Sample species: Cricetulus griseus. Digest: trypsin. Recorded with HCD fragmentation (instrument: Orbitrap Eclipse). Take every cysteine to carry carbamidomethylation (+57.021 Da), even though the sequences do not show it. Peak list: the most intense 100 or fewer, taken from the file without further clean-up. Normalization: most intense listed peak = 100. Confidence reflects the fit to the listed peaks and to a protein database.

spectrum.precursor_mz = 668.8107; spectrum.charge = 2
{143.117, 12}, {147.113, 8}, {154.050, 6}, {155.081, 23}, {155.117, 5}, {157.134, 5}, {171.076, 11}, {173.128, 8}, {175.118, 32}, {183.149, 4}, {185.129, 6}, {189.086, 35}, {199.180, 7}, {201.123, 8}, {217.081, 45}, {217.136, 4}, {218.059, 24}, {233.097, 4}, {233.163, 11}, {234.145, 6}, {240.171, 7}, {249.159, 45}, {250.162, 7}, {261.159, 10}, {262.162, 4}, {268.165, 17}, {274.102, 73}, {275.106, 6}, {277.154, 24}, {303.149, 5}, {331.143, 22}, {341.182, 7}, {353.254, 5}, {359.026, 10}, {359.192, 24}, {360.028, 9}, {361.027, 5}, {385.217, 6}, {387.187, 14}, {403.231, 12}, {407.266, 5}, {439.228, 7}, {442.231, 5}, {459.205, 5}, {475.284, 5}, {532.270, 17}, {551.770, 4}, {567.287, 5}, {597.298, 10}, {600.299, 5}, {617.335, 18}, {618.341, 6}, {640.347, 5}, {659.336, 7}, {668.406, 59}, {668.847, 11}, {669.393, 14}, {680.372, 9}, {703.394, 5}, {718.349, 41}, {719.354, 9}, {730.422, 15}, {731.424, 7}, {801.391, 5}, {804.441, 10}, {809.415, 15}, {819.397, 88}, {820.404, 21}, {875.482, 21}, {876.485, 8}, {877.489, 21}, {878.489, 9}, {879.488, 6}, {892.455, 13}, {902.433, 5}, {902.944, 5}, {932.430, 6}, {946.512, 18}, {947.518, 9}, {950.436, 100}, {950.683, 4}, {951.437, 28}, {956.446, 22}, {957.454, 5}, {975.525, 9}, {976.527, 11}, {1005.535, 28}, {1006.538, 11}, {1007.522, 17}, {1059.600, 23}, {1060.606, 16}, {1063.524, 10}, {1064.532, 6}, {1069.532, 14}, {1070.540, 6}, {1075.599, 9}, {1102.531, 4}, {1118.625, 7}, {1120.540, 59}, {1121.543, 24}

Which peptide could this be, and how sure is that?
SEGLMTWELDR
Confidence: 99%

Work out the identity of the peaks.
- y7, 950.436
- y6, 819.397
- b3, 274.102
- y9, 1120.540
- b2, 217.081
- y5, 718.349
- a2, 189.086
- y1, 175.118
- y7 M+1, 951.437
- y9 M+1, 1121.543
- a4, 359.192
- y6 M+1, 820.404
- y4, 532.270
- b4, 387.187
- y3, 403.231
- y8, 1063.524
- y7-H2O, 932.430
- y8 M+1, 1064.532
- b3 M+1, 275.106
- y3-H2O, 385.217
- y6-H2O, 801.391
- y9-H2O^2, 551.770
- int MT, 233.097
- y9-H2O, 1102.531
Probable co-eluting peptide: CGLQFLGNIASR, charge 2, m/z 668.34; its peaks: b2 218.059, b3 331.143, y6 617.335, b6 719.354, y7 730.422, y8 877.489, y10 1118.625